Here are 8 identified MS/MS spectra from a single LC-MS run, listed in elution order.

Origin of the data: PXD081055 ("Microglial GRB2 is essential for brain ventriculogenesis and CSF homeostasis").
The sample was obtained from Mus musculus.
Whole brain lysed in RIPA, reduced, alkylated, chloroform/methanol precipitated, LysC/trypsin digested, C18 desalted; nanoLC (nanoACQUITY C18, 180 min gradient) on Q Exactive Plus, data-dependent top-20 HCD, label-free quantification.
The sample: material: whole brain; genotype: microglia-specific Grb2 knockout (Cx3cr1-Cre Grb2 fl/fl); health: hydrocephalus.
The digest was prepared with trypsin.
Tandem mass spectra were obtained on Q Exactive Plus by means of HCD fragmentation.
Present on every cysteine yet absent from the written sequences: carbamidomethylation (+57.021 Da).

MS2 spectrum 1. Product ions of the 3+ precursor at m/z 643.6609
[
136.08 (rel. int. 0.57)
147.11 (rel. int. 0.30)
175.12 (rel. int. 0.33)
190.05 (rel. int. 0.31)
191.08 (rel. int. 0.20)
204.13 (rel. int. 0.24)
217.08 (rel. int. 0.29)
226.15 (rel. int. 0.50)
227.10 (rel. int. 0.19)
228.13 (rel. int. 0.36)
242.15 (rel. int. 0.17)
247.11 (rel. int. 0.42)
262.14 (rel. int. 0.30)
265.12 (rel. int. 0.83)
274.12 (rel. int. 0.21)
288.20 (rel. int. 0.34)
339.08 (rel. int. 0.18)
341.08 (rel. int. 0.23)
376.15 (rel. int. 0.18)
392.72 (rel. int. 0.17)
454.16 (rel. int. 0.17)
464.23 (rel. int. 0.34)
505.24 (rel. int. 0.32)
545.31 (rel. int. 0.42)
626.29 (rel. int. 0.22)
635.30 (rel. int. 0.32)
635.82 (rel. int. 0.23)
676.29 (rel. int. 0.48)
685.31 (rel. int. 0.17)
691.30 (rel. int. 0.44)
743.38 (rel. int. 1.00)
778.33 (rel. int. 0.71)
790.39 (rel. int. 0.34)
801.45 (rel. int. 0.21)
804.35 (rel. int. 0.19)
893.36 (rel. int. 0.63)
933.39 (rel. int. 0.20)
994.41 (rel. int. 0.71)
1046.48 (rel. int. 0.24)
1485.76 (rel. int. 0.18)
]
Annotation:
175.12: y1
191.08: a2
262.14: b5-H2O 2+
288.20: y2
392.72: y6-NH3 2+
545.31: y4
685.31: internal PELTED
743.38: y12 2+
801.45: y6
1485.76: y12
Rank 1: MSPKPELTEDQKQEIR
Chance of being right: 0.90
Formula: C81H137N23O29S; Monoisotopic mass: 1927.9673 Da; Bond coverage: 5 of 15; Species: Mus musculus

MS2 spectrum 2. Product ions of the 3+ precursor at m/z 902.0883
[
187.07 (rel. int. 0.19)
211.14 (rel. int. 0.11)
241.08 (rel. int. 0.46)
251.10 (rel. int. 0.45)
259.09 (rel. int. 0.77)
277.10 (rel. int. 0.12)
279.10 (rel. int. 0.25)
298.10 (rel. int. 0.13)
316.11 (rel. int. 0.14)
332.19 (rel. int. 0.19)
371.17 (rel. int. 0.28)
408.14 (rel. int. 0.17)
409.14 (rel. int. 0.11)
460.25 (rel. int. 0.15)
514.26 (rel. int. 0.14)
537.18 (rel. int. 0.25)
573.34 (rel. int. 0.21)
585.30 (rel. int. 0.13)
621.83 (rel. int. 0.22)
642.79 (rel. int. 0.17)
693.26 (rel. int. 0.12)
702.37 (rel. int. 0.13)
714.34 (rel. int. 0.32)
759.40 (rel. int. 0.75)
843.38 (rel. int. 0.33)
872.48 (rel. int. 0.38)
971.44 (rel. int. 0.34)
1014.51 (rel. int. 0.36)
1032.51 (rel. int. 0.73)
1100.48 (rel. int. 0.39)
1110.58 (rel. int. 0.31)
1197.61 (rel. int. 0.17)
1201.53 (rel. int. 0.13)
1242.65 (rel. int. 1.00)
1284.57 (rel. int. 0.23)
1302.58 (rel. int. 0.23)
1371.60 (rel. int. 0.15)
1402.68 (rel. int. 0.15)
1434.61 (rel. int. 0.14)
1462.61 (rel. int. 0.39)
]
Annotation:
187.07: internal DA
211.14: internal PI
241.08: internal EE-H2O
259.09: internal EE
298.10: internal EDA-H2O
316.11: internal EDA
332.19: y3
371.17: internal CPI
460.25: y4
514.26: b4
573.34: y5
585.30: b5
621.83: y11 2+
642.79: b11-H2O 2+
714.34: b6
759.40: y7
843.38: b7
872.48: y8
971.44: b8
1032.51: y9
1100.48: b9
1201.53: b10
1242.65: y11
1284.57: b11-H2O
1302.58: b11
1402.68: y12
1434.61: a12
1462.61: b12
Rank 1: LREDAEEQETTCPICLGEIQNAK
Chance of being right: 0.99
Formula: C110H182N32O43S2; Monoisotopic mass: 2703.2480 Da; Bond coverage: 15 of 22; Species: Mus musculus

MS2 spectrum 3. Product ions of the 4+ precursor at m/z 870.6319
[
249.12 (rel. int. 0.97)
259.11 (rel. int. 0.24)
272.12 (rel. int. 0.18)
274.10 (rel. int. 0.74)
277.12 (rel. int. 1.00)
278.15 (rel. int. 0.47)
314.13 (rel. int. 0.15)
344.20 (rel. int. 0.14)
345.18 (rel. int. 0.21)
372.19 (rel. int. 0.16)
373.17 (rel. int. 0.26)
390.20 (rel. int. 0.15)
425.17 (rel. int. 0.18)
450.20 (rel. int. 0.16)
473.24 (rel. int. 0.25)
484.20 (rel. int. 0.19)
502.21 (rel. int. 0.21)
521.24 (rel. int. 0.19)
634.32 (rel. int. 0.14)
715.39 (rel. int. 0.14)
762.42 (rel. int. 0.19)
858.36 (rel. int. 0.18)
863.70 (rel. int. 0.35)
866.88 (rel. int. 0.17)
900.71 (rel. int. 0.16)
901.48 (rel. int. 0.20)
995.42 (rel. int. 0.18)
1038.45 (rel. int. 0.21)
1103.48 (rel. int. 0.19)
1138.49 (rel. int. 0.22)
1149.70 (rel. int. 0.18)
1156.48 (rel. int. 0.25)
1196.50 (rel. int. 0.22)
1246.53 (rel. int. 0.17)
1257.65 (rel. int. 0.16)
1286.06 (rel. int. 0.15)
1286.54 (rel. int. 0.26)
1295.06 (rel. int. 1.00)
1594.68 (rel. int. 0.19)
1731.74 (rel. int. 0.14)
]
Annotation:
249.12: a2
259.11: b2-H2O
272.12: internal GDV
274.10: internal TGD
277.12: b2
278.15: y2
314.13: internal PTD
372.19: b3-H2O
373.17: internal EDK
390.20: b3
450.20: y4
473.24: b4-H2O
502.21: internal EEDK
521.24: y5
634.32: y6
863.70: y23 3+
1038.45: y18 2+
1138.49: y20 2+
1246.53: y22 2+
1286.06: y23-H2O 2+
1286.54: y23-NH3 2+
1295.06: y23 2+
1594.68: y14
1731.74: y15
Rank 1: EFITGDVEPTDAESAWHSENEEEDKLAGDMK
Chance of being right: 0.90
Formula: C147H219N37O59S; Monoisotopic mass: 3478.4995 Da; Bond coverage: 12 of 30; Species: Mus musculus

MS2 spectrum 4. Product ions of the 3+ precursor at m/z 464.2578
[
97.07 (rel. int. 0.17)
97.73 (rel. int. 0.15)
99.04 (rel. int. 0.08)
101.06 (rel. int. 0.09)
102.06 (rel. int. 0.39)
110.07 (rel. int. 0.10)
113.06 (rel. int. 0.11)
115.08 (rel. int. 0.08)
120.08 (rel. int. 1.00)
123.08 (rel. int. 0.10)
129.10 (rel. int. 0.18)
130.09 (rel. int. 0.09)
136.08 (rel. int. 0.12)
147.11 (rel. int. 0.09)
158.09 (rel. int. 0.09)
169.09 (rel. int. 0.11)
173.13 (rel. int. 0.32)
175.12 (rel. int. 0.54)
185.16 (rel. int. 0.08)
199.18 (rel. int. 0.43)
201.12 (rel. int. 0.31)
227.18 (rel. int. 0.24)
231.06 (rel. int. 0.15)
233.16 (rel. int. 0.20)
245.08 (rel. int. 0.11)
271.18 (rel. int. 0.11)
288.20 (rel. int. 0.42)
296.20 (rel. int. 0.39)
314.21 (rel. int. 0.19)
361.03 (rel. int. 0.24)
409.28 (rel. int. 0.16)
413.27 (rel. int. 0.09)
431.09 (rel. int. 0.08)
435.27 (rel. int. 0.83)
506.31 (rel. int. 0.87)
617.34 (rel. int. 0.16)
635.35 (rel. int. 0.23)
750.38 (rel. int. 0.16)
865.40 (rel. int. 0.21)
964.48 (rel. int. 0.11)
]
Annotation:
102.06: imm. E
120.08: imm. F
158.09: y1-NH3
173.13: internal LS-CO
175.12: y1
199.18: a2
201.12: internal LS
227.18: b2
231.06: internal DD
245.08: internal DE
271.18: y2-NH3
288.20: y2
296.20: b3-H2O
314.21: b3
409.28: b4-H2O
413.27: internal LSLV
435.27: y3
506.31: y4
617.34: y5-H2O
635.35: y5
750.38: y6
865.40: y7
964.48: y8
Rank 1: LLSLVDDEAFIR
Chance of being right: 0.99
Formula: C63H103N15O20; Monoisotopic mass: 1389.7504 Da; Bond coverage: 10 of 11; Species: Mus musculus

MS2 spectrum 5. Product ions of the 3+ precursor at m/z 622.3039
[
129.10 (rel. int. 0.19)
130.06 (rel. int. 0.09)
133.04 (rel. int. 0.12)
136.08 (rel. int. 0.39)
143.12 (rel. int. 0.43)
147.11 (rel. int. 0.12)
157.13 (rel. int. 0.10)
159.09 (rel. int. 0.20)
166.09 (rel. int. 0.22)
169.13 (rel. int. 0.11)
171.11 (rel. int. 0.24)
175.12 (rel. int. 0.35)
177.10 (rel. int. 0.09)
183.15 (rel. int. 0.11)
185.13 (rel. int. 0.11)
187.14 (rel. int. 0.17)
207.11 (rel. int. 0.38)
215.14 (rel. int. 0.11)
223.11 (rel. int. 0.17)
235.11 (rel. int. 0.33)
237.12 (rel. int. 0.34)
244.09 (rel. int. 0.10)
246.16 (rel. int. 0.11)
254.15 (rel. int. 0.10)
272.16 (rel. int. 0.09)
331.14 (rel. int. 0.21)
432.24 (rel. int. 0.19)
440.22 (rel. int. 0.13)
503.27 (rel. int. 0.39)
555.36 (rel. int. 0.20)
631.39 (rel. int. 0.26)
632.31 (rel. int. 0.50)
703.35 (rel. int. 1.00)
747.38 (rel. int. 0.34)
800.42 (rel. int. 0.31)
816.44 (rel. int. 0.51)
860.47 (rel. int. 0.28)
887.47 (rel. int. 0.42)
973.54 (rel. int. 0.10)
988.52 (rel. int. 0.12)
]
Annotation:
133.04: imm. C(cam)
143.12: a2
157.13: internal AI-CO
159.09: imm. W
171.11: b2
175.12: y1
185.13: internal AI
246.16: y2
331.14: b3
432.24: y3
503.27: y4
703.35: y6
816.44: y7
887.47: y8
988.52: y9
Rank 1: AVCMLSNTTAIAEAWAR
Chance of being right: 0.99
Formula: C79H129N23O25S2; Monoisotopic mass: 1863.8971 Da; Bond coverage: 10 of 16

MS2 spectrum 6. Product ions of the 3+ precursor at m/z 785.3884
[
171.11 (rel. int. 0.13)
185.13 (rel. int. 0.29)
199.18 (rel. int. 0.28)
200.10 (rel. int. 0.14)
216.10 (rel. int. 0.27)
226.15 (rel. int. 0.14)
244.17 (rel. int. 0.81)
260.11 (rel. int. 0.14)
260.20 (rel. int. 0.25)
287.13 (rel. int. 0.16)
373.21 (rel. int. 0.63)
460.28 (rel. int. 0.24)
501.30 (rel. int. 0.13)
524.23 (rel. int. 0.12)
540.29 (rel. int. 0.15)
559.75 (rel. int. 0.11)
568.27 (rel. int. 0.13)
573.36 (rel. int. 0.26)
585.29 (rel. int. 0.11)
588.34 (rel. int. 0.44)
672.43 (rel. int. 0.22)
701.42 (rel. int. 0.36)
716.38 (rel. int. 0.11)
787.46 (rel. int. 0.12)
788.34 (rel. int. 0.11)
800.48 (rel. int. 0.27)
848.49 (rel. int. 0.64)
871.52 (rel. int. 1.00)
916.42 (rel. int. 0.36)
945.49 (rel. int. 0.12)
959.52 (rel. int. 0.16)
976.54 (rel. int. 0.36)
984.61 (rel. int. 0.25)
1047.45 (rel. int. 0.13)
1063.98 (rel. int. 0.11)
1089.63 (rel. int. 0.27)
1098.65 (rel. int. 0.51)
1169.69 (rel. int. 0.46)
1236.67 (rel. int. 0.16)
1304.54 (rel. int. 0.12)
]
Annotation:
171.11: b2
226.15: y2-H2O
244.17: y2
501.30: y5
588.34: y6
701.42: y7
848.49: y8
916.42: b9
959.52: y9-NH3
976.54: y9
1047.45: b10
1089.63: y10
1236.67: y11
Rank 1: VAMQDATAQMAM[+15.9949]LQFISSGLPK
Chance of being right: 0.99
Formula: C101H168N26O32S3; Monoisotopic mass: 2353.1480 Da; Bond coverage: 11 of 21; Species: Mus musculus
Another precursor seems to contribute: LASQANIAQVLAELK (2+), giving b2 185.13, y2 260.20, y4 460.28, y5 573.36, b6 585.29, y6 672.43, y7 800.48, y8 871.52, y9 984.61, y10 1098.65, y11 1169.69

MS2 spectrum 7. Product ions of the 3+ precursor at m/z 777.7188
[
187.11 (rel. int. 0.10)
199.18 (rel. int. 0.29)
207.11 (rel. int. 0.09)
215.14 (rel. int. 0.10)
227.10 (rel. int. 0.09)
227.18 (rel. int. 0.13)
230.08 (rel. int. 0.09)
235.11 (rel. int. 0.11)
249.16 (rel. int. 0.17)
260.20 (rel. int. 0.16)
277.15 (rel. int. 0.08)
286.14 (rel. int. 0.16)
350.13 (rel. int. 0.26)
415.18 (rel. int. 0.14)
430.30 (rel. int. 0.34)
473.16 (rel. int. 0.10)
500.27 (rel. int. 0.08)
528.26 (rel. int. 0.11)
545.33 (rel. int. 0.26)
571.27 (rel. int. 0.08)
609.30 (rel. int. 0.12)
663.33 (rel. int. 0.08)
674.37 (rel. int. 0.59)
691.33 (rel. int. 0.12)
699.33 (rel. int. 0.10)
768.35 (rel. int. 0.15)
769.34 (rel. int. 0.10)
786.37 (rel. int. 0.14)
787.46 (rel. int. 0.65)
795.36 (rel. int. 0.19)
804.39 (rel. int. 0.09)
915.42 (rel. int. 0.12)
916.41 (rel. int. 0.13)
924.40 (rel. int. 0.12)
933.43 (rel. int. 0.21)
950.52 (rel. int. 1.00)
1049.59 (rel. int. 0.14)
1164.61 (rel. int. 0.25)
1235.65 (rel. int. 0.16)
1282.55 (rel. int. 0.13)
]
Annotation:
199.18: a2
207.11: internal SF-CO
227.18: b2
230.08: internal ND
235.11: internal SF
249.16: internal YL-CO
260.20: y2
277.15: internal YL
286.14: internal ADV
350.13: internal YAD
415.18: internal LEDG
430.30: y4
473.16: internal NDDQ
545.33: y5
571.27: b5
674.37: y6
699.33: b6
768.35: b7-H2O
769.34: b7-NH3
786.37: b7
787.46: y7
915.42: b8-H2O
916.41: b8-NH3
933.43: b8
950.52: y8
1049.59: y9
1164.61: y10
1235.65: y11
1282.55: b11
Rank 1: IINDDQSFYADVYLEDGLIK
Chance of being right: 0.99
Formula: C106H159N23O36; Monoisotopic mass: 2330.1318 Da; Bond coverage: 14 of 19; Species: Mus musculus

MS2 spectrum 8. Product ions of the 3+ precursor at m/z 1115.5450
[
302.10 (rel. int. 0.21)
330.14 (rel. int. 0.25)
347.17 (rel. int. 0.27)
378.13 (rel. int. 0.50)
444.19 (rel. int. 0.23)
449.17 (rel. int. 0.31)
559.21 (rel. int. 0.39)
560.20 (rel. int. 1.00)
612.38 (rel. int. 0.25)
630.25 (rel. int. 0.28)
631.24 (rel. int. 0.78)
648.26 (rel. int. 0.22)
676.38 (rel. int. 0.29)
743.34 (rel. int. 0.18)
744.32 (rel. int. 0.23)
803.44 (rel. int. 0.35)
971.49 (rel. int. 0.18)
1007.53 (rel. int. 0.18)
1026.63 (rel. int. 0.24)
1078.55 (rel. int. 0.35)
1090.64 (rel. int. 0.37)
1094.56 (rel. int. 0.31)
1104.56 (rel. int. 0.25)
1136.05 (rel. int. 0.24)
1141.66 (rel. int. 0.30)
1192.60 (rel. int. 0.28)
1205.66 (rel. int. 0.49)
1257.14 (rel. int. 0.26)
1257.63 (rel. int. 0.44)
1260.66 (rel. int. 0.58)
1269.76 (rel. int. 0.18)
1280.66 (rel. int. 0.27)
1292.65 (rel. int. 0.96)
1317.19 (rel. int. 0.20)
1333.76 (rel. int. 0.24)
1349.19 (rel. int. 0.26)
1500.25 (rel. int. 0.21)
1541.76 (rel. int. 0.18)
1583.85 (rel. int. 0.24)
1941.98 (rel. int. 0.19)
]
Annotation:
302.10: internal DDA
330.14: b3-NH3
347.17: b3
378.13: internal FDD
444.19: b4-H2O
449.17: internal AFDD
559.21: b5-H2O
560.20: b5-NH3
612.38: y5-CH4SO
630.25: b6-H2O
631.24: b6-NH3
648.26: b6
676.38: y5
743.34: b7-H2O
744.32: b7-NH3
971.49: y16 2+
1026.63: y9-CH4SO
1078.55: y18 2+
1090.64: y9
1136.05: y19 2+
1141.66: y10-CH4SO
1192.60: y20 2+
1205.66: y10
1257.14: y21 2+
1260.66: y22-CH4SO 2+
1269.76: y11-CH4SO
1292.65: y22 2+
1317.19: y23-CH4SO 2+
1333.76: y11
1349.19: y23 2+
1583.85: y13
1941.98: y16
Rank 1: QAFDDAIAELDTLNEDSYKDSTLIM[+15.9949]QLLR
Chance of being right: 0.90
Formula: C144H230N36O53S; Monoisotopic mass: 3343.6130 Da; Bond coverage: 13 of 28; Species: Mus musculus